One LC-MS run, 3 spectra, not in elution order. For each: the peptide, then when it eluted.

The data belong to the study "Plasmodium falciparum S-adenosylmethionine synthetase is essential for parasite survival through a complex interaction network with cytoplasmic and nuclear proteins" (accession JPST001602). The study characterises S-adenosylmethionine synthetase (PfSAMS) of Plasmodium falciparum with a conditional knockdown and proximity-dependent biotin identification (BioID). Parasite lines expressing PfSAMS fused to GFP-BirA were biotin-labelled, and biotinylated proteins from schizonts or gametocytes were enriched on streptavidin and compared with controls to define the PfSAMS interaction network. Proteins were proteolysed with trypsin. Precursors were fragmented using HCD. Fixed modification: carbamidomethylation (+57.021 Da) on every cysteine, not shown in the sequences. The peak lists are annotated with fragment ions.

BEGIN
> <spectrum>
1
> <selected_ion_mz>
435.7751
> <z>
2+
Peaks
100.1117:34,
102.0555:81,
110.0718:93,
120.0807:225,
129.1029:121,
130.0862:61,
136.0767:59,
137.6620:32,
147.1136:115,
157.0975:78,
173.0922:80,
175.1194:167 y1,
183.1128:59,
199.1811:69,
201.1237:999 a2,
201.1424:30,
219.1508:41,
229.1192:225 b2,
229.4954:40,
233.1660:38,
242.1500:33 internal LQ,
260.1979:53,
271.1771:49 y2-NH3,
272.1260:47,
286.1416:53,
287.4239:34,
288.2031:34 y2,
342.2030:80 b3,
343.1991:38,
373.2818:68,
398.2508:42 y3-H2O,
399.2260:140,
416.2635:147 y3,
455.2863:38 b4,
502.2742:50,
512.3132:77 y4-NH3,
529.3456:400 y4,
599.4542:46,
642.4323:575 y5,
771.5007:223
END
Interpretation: DIILQIR [0.90]; else DIILQLR [0.05]
The I/L forms fit the peaks equally well.
Eluted at 31.2 min

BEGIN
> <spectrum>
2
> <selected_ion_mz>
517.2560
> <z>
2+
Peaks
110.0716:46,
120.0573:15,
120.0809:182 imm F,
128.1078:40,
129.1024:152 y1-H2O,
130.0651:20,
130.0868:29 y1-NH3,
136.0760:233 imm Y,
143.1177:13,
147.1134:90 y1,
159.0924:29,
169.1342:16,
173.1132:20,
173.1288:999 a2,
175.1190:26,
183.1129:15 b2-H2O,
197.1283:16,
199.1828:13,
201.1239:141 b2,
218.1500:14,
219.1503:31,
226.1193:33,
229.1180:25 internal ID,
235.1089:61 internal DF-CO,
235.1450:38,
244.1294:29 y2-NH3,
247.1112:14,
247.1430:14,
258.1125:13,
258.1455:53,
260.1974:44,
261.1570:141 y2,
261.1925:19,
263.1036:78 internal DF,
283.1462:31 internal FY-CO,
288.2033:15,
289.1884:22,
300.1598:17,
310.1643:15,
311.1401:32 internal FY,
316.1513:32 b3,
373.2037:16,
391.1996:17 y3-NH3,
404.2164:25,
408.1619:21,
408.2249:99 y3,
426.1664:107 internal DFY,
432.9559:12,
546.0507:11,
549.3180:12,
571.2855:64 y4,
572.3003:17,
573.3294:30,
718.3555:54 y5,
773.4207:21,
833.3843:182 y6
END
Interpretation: SIDFYFNK [0.99]
Eluted at 30.3 min

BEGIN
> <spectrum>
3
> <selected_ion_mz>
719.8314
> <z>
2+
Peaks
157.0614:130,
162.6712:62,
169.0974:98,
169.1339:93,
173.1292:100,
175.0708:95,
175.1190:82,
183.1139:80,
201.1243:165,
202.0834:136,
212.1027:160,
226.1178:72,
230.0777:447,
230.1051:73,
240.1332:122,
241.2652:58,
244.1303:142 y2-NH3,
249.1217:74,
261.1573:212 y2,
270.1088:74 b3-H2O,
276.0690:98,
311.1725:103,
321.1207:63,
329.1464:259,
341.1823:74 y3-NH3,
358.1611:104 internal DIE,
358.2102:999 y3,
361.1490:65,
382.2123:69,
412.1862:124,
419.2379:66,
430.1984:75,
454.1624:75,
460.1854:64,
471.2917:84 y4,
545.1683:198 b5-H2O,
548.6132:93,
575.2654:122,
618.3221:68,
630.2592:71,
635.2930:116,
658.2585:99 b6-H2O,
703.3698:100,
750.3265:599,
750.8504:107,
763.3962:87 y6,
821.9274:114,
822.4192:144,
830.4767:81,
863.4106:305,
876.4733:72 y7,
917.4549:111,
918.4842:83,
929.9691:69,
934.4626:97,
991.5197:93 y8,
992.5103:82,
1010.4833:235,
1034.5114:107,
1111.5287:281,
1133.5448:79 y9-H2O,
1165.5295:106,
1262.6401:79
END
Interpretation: EGTCDIEYIPNK [0.99]
Eluted at 23.4 min